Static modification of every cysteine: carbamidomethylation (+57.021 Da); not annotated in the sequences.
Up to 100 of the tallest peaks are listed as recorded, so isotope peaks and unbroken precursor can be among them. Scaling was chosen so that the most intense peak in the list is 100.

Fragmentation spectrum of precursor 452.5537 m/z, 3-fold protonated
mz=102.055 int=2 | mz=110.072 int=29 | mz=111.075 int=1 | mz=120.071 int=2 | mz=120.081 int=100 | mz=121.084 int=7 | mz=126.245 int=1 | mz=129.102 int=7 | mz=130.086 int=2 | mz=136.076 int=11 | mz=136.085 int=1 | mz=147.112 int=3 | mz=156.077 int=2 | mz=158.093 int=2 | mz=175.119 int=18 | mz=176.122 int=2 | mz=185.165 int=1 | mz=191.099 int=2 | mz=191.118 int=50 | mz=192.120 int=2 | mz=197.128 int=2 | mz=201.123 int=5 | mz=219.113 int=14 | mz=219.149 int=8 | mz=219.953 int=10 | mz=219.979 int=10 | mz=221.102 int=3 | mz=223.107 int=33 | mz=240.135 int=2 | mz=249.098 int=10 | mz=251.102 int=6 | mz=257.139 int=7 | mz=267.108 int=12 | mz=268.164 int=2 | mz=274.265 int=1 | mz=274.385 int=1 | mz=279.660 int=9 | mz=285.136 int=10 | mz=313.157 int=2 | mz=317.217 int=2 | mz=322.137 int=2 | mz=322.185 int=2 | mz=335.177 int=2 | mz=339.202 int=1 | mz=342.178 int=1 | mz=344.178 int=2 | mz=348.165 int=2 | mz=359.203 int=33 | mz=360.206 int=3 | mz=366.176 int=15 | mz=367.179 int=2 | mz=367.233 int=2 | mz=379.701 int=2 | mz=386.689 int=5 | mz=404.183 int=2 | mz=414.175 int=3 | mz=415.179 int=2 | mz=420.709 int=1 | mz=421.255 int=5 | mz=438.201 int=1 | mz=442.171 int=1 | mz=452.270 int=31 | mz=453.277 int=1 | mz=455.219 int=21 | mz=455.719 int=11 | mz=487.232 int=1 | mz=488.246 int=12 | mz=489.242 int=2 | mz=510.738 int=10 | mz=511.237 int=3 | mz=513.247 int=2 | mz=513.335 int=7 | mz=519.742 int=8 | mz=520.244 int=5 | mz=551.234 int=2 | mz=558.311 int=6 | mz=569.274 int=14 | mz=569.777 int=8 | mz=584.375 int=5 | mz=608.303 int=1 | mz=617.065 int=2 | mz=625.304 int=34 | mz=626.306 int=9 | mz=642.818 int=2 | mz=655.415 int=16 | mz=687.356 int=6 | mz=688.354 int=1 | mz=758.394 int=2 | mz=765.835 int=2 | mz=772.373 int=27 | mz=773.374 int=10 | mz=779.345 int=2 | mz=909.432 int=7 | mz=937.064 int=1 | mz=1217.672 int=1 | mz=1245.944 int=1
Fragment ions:
- y1, 147.112
- y3, 359.203
- y4, 488.246
- y5, 625.304
- y5^2, 313.157
- y6, 772.373
- y6^2, 386.689
- y7, 909.432
- y7^2, 455.219
- y8^2, 519.742
- y9^2, 569.274
- y10^2, 642.818
- b2, 219.113
- b6^2, 366.176
- y1-NH3, 130.086
- y8-H2O^2, 510.738
- a2, 191.118
- internal HF, 285.136
- internal FHEP, 511.237
- internal FVEH, 513.247
- E immonium, 102.055
- H immonium, 110.072
- F immonium, 120.081
- H immonium isotope, 111.075
- F immonium isotope, 121.084
- a2 isotope, 192.120
- y3 isotope, 360.206
- y7^2 isotope, 455.719
- y8^2 isotope, 520.244
- y9^2 isotope, 569.777
- y5 isotope, 626.306
- y6 isotope, 773.374
Peptide matches: {"AFVEHFHEPS(fo)K": 0.85}
PTMs: formylation on S10
Molecular formula: C63H86N16O18
Mass error: +6.4 ppm
Share of listed intensity explained: 61%
Neutral mass: 1354.639 Da
Stretches of unproven order: P9-S10

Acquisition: The sample comes from Drosophila melanogaster. The sample: material: flight muscle. Digestion protease: trypsin. The fragmentation method was HCD, and the measurements were made on Q Exactive HF.